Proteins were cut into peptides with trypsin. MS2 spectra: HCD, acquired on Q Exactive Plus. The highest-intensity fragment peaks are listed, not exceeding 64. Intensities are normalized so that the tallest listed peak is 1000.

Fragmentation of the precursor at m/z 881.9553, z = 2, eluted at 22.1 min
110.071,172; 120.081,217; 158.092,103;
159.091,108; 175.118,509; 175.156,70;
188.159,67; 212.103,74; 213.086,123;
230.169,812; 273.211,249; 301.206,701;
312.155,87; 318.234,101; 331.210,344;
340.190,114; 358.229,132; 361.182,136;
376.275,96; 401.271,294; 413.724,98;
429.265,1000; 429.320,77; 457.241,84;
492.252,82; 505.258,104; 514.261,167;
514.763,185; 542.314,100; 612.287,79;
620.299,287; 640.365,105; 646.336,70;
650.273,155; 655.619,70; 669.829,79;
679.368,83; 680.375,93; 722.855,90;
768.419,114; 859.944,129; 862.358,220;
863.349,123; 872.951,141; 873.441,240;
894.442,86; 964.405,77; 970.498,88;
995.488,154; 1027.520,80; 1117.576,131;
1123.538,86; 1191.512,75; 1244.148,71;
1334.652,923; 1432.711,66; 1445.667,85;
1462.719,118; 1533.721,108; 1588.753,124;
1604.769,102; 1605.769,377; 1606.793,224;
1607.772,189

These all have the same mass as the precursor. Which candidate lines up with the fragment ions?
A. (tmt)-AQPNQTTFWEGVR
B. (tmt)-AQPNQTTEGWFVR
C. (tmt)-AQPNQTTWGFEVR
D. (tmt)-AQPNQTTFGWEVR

Answer: A
Ion types: b and y; matched: 15 for A, 11 for B, 11 for C and 13 for D.

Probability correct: 0.99
Explained peaks: F immonium (120.08), y1-NH3 (158.09), W immonium (159.09), y1 (175.12), internal-PN (212.10), intact tag (230.17), a1 (273.21), b1 (301.21), y3 (331.21), a2 (401.27), b2 (429.27), b4 (640.37), y5 (646.34), y12-H2O^2+ (722.86), b5 (768.42), parent-H2O^2+ (872.95), parent-NH3^2+ (873.44), y7 (894.44), b7 (970.50), y8 (995.49), b8 (1117.58), y9 (1123.54), y11 (1334.65), b10 (1432.71), y12-NH3 (1445.67), y12 (1462.72)